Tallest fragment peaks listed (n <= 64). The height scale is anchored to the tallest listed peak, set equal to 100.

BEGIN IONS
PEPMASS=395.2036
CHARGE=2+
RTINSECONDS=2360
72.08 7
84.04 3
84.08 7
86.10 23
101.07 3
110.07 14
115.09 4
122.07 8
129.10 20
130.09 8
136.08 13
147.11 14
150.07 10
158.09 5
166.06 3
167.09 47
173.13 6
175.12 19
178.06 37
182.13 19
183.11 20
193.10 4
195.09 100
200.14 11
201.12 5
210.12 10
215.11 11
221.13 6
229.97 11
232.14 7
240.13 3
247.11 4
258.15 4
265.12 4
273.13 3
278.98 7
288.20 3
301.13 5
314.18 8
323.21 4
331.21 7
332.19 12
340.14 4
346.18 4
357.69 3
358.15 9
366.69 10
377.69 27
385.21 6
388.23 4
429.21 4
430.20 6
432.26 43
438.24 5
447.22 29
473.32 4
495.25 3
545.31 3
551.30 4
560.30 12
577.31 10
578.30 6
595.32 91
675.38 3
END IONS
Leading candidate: GHYTVGR
P(correct): 99%
Next best: -
Modified residues: none
Molecular formula: C34H52N12O10
Calculated monoisotopic mass: 788.3929 Da
Bond coverage: 6 of 6
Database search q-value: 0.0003
Precursor neutral mass: 788.393 Da
Explained peaks: {"175.12": "y1", "232.14": "y2", "331.21": "y3", "432.26": "y4", "595.32": "y5", "366.69": "y6++", "195.09": "b2", "358.15": "b3", "158.09": "y1-NH3", "215.11": "y2-NH3", "314.18": "y3-NH3", "577.31": "y5-H2O", "578.30": "y5-NH3", "357.69": "y6-H2O++", "340.14": "b3-H2O", "167.09": "a2", "173.13": "int(TV-CO)", "183.11": "int(TV-H2O)", "201.12": "int(TV)", "240.13": "int(TVG-H2O)", "247.11": "int(YT-H2O)", "258.15": "int(TVG)", "265.12": "int(YT)", "72.08": "immonium V", "110.07": "immonium H", "136.08": "immonium Y"}

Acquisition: For digestion, trypsin was used. Note that fragmentation was by HCD.